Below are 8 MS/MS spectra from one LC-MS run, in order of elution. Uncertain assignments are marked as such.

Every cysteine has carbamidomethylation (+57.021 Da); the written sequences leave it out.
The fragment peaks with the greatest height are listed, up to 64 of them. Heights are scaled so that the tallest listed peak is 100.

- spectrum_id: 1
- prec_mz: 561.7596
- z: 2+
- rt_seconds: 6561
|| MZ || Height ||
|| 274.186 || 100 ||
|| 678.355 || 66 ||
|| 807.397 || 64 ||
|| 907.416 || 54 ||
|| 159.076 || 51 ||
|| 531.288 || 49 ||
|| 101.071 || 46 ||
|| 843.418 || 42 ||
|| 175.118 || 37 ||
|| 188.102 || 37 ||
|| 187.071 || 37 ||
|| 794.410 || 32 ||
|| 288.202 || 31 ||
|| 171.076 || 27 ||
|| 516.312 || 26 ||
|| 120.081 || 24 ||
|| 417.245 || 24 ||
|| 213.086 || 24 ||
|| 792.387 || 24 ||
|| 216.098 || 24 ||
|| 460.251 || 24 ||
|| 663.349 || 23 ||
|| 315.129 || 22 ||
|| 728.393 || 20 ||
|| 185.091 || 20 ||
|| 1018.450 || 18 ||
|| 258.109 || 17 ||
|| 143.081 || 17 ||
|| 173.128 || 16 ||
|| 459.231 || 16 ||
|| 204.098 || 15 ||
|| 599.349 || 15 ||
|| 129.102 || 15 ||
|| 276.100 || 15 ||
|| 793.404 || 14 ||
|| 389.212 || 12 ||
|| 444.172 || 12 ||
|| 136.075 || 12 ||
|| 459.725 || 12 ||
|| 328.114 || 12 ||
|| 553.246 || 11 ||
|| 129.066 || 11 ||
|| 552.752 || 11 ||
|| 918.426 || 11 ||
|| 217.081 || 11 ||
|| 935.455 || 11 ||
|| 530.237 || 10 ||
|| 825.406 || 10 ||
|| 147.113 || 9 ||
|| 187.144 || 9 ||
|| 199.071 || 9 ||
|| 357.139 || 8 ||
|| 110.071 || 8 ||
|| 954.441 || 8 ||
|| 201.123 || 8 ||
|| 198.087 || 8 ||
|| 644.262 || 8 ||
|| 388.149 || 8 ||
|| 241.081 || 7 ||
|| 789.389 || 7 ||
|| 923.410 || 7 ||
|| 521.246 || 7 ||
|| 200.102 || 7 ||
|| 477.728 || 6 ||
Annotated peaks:
y(2)	274.186
y(6)	678.355
y(7)	807.397
a(2)	159.076
y(5)	531.288
imm(Q)	101.071
y(1)	175.118
b(2)	187.071
imm(F)	120.081
y(4)	460.251
b(3)	315.129
internal QE	258.109
internal AA	143.081
y(8)-H2O^2+	459.231
y(3)	389.212
b(4)	444.172
p-NH3^2+	552.752
y(8)-NH3	918.426
y(8)	935.455
b(6)-H2O	644.262
y(7)-H2O	789.389
internal AQ	200.102
Best hit: DAQEFAADVR at M+1 [high, 90%]

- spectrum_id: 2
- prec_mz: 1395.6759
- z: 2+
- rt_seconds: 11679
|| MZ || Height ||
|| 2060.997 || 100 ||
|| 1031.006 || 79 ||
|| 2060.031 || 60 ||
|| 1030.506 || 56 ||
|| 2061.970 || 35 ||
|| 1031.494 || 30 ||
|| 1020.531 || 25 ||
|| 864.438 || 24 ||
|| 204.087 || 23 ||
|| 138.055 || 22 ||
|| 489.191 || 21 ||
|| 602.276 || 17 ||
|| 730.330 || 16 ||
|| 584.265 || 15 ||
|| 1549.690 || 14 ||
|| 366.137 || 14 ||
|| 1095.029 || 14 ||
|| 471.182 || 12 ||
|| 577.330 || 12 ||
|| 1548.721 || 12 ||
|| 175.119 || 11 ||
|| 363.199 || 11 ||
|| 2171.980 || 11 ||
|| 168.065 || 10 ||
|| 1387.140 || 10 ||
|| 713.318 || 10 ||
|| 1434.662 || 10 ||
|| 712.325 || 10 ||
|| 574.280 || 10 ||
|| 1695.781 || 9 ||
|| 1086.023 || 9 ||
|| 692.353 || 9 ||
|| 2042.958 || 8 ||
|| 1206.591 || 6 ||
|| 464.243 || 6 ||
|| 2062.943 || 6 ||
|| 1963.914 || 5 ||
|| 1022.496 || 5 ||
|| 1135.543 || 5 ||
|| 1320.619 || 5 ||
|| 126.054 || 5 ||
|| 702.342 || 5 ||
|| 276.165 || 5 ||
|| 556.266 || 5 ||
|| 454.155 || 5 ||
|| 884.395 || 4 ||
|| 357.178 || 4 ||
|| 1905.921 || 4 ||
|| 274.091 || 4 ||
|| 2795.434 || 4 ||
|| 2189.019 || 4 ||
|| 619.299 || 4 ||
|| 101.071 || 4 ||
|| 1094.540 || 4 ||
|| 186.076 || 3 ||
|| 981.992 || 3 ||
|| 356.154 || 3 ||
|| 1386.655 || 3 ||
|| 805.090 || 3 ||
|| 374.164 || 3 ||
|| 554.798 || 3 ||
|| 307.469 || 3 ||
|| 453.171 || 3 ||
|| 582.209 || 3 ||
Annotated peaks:
y(20)^2+ M+1	1031.006
y(20)	2060.031
y(20)^2+	1030.506
y(10)	1020.531
y(8)	864.438
b(5)	489.191
b(6)	602.276
b(7)	730.330
b(6)-H2O	584.265
b(5)-H2O	471.182
y(5)	577.330
y(15)	1548.721
y(1)	175.119
y(3)	363.199
b(7)-NH3	713.318
y(14)	1434.662
b(7)-H2O	712.325
a(6)	574.280
y(16)	1695.781
y(21)-NH3^2+	1086.023
y(6)	692.353
y(20)-NH3	2042.958
y(12)	1206.591
y(4)	464.243
y(11)	1135.543
y(13)	1320.619
a(7)	702.342
y(2)	276.165
b(9)	884.395
internal QDI	357.178
y(18)	1905.921
imm(Q)	101.071
b(11)	1094.540
y(19)^2+	981.992
b(4)-H2O	356.154
p-NH3^2+	1386.655
b(4)	374.164
Best hit: SGTQDIQPGPLFNNNADGVATDITSTR at M+1 [moderate, 80%]; else SGTQDIQPGPLFN[+0.9840]NNADGVATDITSTR [very low, 10%]
The 1 Da shift has two readings: isotope or deamidation.

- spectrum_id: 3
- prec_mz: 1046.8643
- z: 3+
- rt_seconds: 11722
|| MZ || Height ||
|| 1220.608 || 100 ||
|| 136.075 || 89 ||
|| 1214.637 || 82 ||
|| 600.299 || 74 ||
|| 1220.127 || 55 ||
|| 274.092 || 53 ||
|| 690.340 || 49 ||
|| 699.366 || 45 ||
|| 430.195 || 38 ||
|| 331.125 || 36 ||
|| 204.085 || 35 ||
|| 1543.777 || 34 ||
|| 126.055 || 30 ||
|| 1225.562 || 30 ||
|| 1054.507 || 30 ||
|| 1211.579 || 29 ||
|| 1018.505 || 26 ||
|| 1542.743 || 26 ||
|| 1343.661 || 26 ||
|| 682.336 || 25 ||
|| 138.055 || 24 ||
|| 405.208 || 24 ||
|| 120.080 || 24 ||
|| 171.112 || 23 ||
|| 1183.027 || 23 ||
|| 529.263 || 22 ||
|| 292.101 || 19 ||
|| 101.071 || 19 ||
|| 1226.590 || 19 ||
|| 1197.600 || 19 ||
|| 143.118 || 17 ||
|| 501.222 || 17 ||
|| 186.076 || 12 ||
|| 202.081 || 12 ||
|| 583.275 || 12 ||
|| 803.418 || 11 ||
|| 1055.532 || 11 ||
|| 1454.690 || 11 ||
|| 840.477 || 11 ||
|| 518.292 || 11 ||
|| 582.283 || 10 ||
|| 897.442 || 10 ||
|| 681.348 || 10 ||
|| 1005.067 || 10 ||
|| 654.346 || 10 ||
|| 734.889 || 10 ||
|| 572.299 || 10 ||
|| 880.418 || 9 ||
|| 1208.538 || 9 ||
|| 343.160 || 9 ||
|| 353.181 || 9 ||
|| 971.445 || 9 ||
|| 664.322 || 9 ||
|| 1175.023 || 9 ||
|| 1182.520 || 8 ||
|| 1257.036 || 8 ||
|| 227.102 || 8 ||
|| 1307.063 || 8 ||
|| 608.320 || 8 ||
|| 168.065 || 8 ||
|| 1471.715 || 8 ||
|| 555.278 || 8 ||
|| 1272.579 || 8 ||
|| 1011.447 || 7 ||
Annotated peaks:
y(12)	1214.637
b(6)	600.299
y(24)^2+	1220.127
y(7)	690.340
b(7)	699.366
b(4)	430.195
b(3)	331.125
y(24)-NH3^2+	1211.579
y(10)	1018.505
y(13)	1343.661
b(7)-NH3	682.336
y(4)	405.208
internal VA	171.112
b(5)	529.263
imm(Q)	101.071
y(12)-NH3	1197.600
internal VA-CO	143.118
b(2)	202.081
b(6)-NH3	583.275
y(8)	803.418
y(21)-NH3^2+	1055.532
y(14)-NH3	1454.690
y(5)	518.292
b(6)-H2O	582.283
b(7)-H2O	681.348
a(6)	572.299
internal NEV	343.160
internal EP	227.102
y(14)	1471.715
Best hit: SNEVVAVPTNGTVNNVAQEPVNTLGDISGNK at M+1 [high, 85%]

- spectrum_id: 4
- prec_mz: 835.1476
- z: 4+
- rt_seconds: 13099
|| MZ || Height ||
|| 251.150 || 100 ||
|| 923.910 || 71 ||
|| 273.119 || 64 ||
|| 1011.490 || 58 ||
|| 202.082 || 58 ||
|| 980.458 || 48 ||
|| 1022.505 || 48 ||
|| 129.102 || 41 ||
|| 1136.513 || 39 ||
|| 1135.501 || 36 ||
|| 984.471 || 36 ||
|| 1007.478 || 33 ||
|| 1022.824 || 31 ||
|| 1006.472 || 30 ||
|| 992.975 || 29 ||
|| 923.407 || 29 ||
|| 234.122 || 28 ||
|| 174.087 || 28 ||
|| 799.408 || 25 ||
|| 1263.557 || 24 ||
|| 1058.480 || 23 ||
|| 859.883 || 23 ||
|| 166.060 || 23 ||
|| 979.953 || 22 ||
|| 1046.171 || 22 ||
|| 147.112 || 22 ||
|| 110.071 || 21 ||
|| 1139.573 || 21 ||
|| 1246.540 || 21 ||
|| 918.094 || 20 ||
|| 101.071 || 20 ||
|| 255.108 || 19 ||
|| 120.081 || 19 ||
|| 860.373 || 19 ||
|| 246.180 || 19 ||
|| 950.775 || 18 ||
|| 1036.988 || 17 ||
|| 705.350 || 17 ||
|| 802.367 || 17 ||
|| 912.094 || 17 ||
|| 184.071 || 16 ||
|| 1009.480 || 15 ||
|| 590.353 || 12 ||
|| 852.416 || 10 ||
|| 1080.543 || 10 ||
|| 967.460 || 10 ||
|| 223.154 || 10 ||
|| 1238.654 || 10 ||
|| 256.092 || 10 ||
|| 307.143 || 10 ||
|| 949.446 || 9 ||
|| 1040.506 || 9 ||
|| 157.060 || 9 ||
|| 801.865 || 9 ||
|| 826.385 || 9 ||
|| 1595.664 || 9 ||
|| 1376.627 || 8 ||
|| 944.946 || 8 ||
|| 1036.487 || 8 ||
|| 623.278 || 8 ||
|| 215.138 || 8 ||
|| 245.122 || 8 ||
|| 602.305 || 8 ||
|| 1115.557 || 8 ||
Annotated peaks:
b(3)	273.119
y(9)	1011.490
b(2)	202.082
y(28)^3+	1022.505
y(1)-H2O	129.102
y(18)-NH3^2+	984.471
y(18)^2+	992.975
a(2)	174.087
y(7)	799.408
y(29)^3+	1046.171
y(1)	147.112
imm(H)	110.071
y(10)	1139.573
y(25)^3+	918.094
imm(Q)	101.071
b(3)-H2O	255.108
b(2)-H2O	184.071
y(11)	1238.654
b(3)-NH3	256.092
y(2)	307.143
y(25)^2+	1376.627
a(3)	245.122
Best hit: NSALTVQ[+0.9840]DVGHVMPGGMMCIVKPDGPPQLCK [moderate, 65%]; else NSALTVQDVGHVMPGGMMCIVKPDGPPQLCK at M+1 [very low, 20%]
The 1 Da shift has two readings: isotope or deamidation.

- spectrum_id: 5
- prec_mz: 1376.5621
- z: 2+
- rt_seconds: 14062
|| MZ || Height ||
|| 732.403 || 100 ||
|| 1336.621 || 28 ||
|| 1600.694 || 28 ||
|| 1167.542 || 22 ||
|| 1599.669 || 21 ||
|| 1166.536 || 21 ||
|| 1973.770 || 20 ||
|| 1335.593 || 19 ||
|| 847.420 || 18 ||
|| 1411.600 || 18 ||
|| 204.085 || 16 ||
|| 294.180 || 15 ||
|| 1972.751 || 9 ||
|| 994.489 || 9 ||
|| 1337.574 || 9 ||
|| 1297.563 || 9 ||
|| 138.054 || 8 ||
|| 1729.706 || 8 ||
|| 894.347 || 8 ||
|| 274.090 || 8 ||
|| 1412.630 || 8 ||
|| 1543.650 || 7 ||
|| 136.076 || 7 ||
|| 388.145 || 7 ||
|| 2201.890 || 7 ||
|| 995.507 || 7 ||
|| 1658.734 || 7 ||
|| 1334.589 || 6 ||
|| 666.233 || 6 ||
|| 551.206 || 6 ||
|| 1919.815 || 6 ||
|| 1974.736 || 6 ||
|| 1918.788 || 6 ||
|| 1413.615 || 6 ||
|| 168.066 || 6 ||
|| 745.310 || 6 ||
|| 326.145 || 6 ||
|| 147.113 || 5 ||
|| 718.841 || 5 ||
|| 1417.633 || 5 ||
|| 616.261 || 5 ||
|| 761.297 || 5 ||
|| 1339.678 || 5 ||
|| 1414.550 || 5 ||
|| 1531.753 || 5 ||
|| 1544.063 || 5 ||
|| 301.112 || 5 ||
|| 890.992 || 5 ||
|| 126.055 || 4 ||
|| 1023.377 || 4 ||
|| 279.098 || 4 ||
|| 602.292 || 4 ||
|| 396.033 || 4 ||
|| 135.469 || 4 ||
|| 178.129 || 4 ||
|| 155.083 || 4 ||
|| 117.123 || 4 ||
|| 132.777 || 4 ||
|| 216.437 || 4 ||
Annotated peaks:
y(6)	732.403
y(14)	1600.694
y(10) M+1	1167.542
y(10)	1166.536
y(17)	1973.770
y(7)	847.420
y(2)	294.180
y(8)	994.489
y(11)	1297.563
y(15)	1729.706
b(8)	894.347
y(12)	1412.630
y(13)	1543.650
imm(Y)	136.076
internal DSGQ	388.145
y(19)	2201.890
b(6)	666.233
b(5)	551.206
internal PNN	326.145
y(1)	147.113
b(7)-H2O	761.297
internal GQD	301.112
b(9)	1023.377
b(2)	279.098
Best hit: YDSGQDLDEEGMN[+0.9840]MGDFDPNNIFK [very high, 99%]

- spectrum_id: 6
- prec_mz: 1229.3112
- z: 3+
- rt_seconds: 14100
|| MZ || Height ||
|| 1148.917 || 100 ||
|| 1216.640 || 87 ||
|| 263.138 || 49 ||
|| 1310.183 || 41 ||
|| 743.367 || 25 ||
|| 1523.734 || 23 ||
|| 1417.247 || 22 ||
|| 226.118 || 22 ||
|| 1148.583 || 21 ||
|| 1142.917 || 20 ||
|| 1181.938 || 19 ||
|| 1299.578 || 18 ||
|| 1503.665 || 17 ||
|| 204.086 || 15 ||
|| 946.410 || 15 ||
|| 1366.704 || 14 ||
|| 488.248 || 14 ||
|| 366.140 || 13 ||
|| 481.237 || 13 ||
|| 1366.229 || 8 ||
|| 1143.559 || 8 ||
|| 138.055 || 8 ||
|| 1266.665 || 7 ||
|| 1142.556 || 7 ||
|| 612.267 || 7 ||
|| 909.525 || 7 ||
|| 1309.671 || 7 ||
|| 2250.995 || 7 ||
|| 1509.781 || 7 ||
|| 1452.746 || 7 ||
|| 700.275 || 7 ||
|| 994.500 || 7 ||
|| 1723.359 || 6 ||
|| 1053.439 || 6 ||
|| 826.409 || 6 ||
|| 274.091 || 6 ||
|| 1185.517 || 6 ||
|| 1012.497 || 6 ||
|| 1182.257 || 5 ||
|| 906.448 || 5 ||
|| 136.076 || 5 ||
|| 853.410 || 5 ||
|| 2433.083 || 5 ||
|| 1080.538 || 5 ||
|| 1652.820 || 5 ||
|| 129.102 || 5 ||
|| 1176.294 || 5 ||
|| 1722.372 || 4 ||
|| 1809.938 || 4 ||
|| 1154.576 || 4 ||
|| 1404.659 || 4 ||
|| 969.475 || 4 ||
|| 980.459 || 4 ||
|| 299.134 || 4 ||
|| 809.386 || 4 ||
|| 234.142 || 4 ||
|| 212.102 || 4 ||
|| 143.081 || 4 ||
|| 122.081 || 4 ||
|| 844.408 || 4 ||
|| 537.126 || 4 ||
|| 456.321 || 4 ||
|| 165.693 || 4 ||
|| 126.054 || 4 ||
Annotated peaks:
y(32)^3+ M+1	1148.917
y(22)^2+	1216.640
y(24)^2+ M+1	1310.183
y(13)	1523.734
y(32)^3+	1148.583
y(25)^2+	1366.229
y(24)^2+	1309.671
y(14)^2+	826.409
y(10)	1185.517
y(18)^2+	1012.497
imm(Y)	136.076
b(9)	853.410
y(1)-H2O	129.102
y(32)^2+	1722.372
b(12)	1154.576
y(2)	234.142
b(2)	143.081
Best hit: AAVPNSQNATISVPPLTSVSVKPQLGCTEDYLLSK at M+1 [high, 90%]

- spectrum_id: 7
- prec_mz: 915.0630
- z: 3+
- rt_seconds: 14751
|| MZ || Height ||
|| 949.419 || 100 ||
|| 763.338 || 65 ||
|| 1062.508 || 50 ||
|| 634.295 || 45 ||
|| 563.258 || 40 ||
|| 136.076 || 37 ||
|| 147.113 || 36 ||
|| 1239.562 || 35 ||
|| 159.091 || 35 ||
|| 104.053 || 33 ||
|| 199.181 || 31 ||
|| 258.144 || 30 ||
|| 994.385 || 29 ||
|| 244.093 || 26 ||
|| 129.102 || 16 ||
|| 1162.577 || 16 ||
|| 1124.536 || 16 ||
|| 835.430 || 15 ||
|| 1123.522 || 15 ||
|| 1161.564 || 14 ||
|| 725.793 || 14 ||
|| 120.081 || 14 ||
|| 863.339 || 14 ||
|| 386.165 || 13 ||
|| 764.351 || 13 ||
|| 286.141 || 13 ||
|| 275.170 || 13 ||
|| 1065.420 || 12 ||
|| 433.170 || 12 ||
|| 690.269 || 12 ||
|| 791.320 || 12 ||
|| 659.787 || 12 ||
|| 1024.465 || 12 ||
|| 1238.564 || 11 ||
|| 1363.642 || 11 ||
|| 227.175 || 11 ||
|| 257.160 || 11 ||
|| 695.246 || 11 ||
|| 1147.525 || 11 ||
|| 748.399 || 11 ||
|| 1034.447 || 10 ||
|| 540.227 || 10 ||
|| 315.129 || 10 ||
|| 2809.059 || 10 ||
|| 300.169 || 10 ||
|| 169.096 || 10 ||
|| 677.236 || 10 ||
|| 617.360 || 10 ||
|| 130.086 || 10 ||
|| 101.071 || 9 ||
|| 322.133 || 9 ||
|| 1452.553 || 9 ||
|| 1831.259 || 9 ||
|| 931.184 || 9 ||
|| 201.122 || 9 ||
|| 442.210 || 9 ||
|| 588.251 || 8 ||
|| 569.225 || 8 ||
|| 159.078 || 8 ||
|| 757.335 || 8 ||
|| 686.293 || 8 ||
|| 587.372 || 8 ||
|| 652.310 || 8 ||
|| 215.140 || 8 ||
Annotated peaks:
y(7)	949.419
y(6)	763.338
y(8)	1062.508
y(5)	634.295
y(4)	563.258
imm(Y)	136.076
y(1)	147.113
imm(W)	159.091
imm(M)	104.053
y(2)-NH3	258.144
b(9)	994.385
internal QD	244.093
y(1)-H2O	129.102
y(9) M+1	1162.577
y(9)	1161.564
b(8)	863.339
internal AAQD	386.165
y(2)	275.170
b(10)	1065.420
y(18)^2+	1024.465
y(11)	1363.642
y(2)-H2O	257.160
b(6)	695.246
internal AQD	315.129
internal LW	300.169
internal PA	169.096
b(6)-H2O	677.236
y(1)-NH3	130.086
imm(Q)	101.071
internal PAMAA	442.210
Best hit: EEGYTDPAMAAQDAMVLWEACQQK at M+1 [high, 90%]

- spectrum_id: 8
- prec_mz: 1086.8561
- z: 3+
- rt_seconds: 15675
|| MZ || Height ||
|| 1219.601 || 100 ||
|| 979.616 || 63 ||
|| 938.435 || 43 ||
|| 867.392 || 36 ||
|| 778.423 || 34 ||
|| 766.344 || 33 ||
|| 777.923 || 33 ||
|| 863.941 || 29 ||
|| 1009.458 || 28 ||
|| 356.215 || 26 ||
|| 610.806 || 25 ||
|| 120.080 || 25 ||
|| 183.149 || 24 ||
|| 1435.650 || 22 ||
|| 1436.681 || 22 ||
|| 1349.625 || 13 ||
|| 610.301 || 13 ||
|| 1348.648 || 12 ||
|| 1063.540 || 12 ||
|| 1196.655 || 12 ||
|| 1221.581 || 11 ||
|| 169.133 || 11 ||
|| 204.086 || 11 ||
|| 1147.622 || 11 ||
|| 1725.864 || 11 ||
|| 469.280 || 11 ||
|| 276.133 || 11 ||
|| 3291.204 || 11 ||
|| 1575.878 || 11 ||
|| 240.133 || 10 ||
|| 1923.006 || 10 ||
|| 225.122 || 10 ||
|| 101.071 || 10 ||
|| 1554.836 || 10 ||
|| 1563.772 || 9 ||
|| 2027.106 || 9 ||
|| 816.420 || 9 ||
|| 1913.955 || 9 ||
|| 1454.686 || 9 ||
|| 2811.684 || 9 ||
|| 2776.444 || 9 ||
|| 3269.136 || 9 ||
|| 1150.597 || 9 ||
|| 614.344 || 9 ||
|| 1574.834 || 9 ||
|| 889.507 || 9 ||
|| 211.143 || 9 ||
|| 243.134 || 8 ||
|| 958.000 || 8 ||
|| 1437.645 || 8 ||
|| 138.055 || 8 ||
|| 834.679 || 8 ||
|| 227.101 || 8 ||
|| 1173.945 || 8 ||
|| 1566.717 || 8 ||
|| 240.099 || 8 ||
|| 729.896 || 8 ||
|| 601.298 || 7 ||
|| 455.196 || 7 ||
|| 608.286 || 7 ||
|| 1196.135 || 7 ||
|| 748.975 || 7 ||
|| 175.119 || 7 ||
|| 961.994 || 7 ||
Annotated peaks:
y(12)	1219.601
y(9)	938.435
y(8)	867.392
y(7)	766.344
y(10)	1009.458
y(12)^2+ M+1	610.806
imm(F)	120.080
b(13)-H2O	1435.650
y(12)^2+	610.301
y(13)	1348.648
y(4)^2+	276.133
b(3)-H2O	240.133
imm(Q)	101.071
y(12)-H2O^2+	601.298
y(5)	608.286
y(1)	175.119
Best hit: GSLFQVASLQDCFLQQSEPLAATGTGDFNR at M+1 [high, 85%]

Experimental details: The sample originates from Homo sapiens. Sample conditions: fraction: 04. Proteins were subjected to digestion with trypsin. The peptide ions were fragmented by HCD.